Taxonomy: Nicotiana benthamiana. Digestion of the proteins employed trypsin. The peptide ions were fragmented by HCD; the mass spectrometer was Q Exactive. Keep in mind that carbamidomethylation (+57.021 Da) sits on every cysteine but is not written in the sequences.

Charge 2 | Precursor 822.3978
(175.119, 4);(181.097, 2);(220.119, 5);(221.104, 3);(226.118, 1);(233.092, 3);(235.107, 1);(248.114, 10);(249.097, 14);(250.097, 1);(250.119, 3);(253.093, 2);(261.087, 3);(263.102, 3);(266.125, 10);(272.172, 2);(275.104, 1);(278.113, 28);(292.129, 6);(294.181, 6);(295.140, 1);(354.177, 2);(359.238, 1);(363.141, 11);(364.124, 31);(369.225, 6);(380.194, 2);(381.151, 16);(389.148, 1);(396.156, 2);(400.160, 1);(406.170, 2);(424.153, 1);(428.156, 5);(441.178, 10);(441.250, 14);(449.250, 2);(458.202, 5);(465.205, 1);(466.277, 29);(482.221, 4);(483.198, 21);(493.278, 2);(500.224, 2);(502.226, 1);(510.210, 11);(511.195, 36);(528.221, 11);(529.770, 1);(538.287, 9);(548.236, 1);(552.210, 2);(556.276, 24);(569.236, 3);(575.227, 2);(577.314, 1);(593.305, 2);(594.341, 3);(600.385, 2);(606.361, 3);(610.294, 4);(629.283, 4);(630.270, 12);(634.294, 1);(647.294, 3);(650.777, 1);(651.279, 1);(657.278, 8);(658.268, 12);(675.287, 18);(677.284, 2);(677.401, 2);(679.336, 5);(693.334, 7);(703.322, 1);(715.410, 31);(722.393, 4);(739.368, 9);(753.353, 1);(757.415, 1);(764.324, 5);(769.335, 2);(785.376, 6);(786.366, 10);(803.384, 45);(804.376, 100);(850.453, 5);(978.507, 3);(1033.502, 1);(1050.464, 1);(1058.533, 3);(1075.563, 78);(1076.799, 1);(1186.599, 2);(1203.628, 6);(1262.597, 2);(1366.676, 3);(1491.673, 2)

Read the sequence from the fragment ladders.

The 2+ precursor at m/z 822.3978 corresponds to a neutral mass of 1642.781 Da.

y series, read from the C-terminus, starting from water plus a proton (19.018):
y1 175.119: +156.101 = R
y2 272.172: +97.053 = P
y3 369.225: +97.053 = P
y4 466.277: +97.052 = P
y5 594.341: +128.064 = Q
y6 722.393: +128.052 = Q
y7 850.453: +128.060 = Q
y8 978.507: +128.054 = Q
y9 1075.563: +97.056 = P
y10 1203.628: +128.065 = Q
y11 1366.676: +163.048 = Y
MH+ - last y ion: 277.11 = a gap that could be N + Y

b series, reading in from the N-terminus, initial value a proton (1.007):
b2 278.113: +277.106 = a gap that could be N + Y
b3 441.178: +163.065 = Y
b4 569.236: +128.058 = Q
b ion 1050.464: +481.228 = a gap, not read here

From these steps alone: {277.106}YQPQQQQPPPR.

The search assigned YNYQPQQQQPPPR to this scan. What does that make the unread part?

- YN: calculated 277.106, observed 277.106
Its calculated mass is 1642.785 Da, and the precursor gives 1642.781.

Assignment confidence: 99%
Peak assignments: 175.119 y1+ | 250.119 a2+ | 261.087 b2-NH3+ | 272.172 y2+ | 278.113 b2+ | 354.177 QPQ internal | 369.225 y3+ | 406.170 NYQ internal | 424.153 b3-NH3+ | 441.178 b3+ | 449.250 y4-NH3+ | 466.277 y4+ | 529.770 y9-NH3++ | 538.287 y9++ | 552.210 b4-NH3+ | 569.236 b4+ | 577.314 y5-NH3+ | 594.341 y5+ | 610.294 PQQQQ internal | 722.393 y6+ | 850.453 y7+ | 978.507 y8+ | 1050.464 b8+ | 1058.533 y9-NH3+ | 1075.563 y9+ | 1186.599 y10-NH3+ | 1203.628 y10+ | 1366.676 y11+